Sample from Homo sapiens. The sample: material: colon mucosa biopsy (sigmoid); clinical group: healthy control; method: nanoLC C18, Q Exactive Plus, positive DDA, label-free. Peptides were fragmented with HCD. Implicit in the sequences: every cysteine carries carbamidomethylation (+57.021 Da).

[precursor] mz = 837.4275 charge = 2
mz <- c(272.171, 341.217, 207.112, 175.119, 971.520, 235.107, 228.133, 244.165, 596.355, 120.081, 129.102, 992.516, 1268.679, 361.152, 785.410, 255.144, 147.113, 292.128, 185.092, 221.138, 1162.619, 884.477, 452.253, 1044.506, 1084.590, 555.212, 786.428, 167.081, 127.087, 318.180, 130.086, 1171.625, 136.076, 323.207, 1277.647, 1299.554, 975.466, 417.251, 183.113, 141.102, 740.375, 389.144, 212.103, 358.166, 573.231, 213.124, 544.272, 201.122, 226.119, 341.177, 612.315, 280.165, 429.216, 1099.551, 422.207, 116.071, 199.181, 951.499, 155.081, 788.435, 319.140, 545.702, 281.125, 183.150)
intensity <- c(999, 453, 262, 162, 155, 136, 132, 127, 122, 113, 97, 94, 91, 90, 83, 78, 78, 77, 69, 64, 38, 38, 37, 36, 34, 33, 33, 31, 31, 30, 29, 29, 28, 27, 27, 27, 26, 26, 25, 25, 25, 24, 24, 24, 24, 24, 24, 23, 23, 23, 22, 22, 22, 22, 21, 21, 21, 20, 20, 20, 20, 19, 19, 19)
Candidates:
1. SFGNPSISVSTQQPPK [99%]
Modifications: none
Precursor mass error: -1.0 ppm
Intensity explained: 42%
Bonds covered: 11 of 15
Protein: Lipoma-preferred partner (LPP, Q93052)
Marked peaks:
147.113: y1 +K
244.165: y2 +P
341.217: y3 +P
785.410: y7
884.477: y8 +V
971.520: y9 +S
1084.590: y10 +I
1171.625: y11 +S
1268.679: y12 +P
235.107: b2 +SF
292.128: b3 +G
129.102: y1-H2O
130.086: y1-NH3
323.207: y3-H2O
452.253: y4-NH3
389.144: b4-NH3
573.231: b6-NH3
207.112: a2
319.140: internal FGN
120.081: imm. F